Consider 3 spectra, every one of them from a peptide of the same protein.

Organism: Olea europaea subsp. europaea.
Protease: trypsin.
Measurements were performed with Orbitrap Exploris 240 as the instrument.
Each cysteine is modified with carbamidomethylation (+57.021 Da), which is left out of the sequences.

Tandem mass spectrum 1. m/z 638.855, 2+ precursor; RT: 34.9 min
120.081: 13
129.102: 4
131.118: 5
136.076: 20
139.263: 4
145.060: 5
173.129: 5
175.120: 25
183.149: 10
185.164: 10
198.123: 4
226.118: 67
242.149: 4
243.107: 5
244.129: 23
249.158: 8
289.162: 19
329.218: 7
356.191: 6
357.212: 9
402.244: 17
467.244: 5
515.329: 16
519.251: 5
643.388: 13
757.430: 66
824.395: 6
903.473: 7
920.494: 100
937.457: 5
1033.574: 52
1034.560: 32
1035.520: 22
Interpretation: GSVLYNQLINR
Estimated confidence: very high, 99%
Other contenders: none found
Labelled peaks:
175.120	y1
289.162	y2
402.244	y3
515.329	y4
643.388	y5
757.430	y6
920.494	y7
1033.574	y8
145.060	b2
244.129	b3
357.212	b4
903.473	y7-NH3
226.118	b3-H2O
329.218	a4
242.149	QL internal
243.107	NQ internal
356.191	NQL internal
136.076	immonium Y

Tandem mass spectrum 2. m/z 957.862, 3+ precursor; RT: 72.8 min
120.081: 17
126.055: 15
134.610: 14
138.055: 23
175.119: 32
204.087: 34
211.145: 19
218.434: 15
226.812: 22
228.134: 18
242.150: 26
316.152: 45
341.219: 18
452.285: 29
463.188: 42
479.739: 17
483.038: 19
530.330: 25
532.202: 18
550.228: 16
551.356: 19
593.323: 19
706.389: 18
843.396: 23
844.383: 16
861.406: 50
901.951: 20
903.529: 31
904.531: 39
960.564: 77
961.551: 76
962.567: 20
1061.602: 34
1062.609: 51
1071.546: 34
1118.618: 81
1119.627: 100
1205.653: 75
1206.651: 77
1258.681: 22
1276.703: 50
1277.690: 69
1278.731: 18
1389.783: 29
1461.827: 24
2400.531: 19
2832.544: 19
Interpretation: SDLM(ox)SPTLPIIQVALASGTGPYIEIIR
Estimated confidence: very high, 99%
Other contenders: none found
Labelled peaks:
175.119	y1
530.330	y4
903.529	y7
960.564	y8
1061.602	y9
1118.618	y10
1205.653	y11
1276.703	y12
1389.783	y13
1062.609	y20 2+
1278.731	y24 2+
316.152	b3
463.188	b4
550.228	b5
861.406	b8
1071.546	b10
1258.681	y12-H2O
532.202	b5-H2O
843.396	b8-H2O
211.145	LP internal
228.134	QV internal
242.150	IQ internal
341.219	IQV internal
551.356	PIIQV internal
1119.627	y10 isotope
1206.651	y11 isotope

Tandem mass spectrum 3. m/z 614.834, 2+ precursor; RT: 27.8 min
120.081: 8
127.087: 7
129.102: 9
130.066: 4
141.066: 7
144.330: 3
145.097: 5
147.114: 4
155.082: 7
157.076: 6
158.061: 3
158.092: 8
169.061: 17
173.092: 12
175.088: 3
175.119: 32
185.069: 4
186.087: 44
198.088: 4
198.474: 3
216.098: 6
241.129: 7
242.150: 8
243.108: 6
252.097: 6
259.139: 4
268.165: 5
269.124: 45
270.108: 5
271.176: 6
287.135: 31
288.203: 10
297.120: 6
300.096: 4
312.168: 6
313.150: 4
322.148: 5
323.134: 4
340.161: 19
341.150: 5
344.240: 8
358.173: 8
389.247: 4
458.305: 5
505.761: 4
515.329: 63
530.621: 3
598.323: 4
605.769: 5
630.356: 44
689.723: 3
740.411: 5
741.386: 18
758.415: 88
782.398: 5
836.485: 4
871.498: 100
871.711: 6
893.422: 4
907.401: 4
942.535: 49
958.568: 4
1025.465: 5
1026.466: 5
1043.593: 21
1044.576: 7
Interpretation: ANTALQDGGIIR
Estimated confidence: very high, 99%
Other contenders: none found
Labelled peaks:
175.119	y1
288.203	y2
458.305	y4
515.329	y5
630.356	y6
758.415	y7
871.498	y8
942.535	y9
1043.593	y10
186.087	b2
287.135	b3
358.173	b4
271.176	y2-NH3
740.411	y7-H2O
741.386	y7-NH3
169.061	b2-NH3
269.124	b3-H2O
270.108	b3-NH3
340.161	b4-H2O
158.092	a2
259.139	a3
145.097	TA-CO internal
155.082	TA-H2O internal
173.092	TA internal
198.088	NT-H2O internal
216.098	NT internal
242.150	LQ internal

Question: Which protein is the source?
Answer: Sialate O-acetylesterase domain-containing protein (OLEA9_A025197, A0A8S0P8P7).

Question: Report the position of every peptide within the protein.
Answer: GSVLYNQLINR (92-102), ANTALQDGGIIR (103-114), SDLMSPTLPIIQVALASGTGPYIEIIR (147-173).

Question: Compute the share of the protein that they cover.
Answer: 50 of its 246 residues (20%).